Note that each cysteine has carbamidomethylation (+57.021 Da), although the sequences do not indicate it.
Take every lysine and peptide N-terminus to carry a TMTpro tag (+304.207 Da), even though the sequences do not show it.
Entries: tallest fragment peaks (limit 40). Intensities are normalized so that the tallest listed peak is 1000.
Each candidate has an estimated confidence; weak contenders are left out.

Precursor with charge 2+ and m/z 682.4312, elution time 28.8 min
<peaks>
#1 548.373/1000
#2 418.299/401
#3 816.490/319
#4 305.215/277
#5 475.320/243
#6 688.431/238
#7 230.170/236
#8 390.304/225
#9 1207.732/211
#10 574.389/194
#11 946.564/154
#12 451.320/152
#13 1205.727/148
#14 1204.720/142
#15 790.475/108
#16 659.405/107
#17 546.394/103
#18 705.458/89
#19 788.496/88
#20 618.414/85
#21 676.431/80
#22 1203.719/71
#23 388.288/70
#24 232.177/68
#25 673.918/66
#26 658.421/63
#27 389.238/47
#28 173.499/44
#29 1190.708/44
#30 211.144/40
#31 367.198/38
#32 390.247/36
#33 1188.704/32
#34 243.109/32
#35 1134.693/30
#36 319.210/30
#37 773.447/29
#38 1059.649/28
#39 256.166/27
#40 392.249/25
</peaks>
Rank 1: IGVNQPK
Est. probability: 0.99
PTMs: only the fixed ones
Monoisotopic mass: 1362.8480 Da
Intensity explained: 72%
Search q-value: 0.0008
Taxon: Rattus norvegicus
Order not shown by the fragments: none
Fragment ions: y1 (451.32) | y2 (548.37) | y3 (676.43) | y4 (790.48) | y6 (946.56) | b1 (418.30) | b2 (475.32) | b3 (574.39) | b4 (688.43) | b5 (816.49) | y3-18 (658.42) | y3-17 (659.41) | y4-17 (773.45) | a1 (390.30) | a3 (546.39) | a5 (788.50) | p-17(2+) (673.92) | internal NQ (243.11) | cleaved tag (305.22)

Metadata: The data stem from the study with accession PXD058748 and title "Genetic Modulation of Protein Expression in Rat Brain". The specimen is from Rattus norvegicus. Conditions of this sample: material: whole brain. The protease here was trypsin. Fragmentation by HCD; spectra measured on Orbitrap Fusion.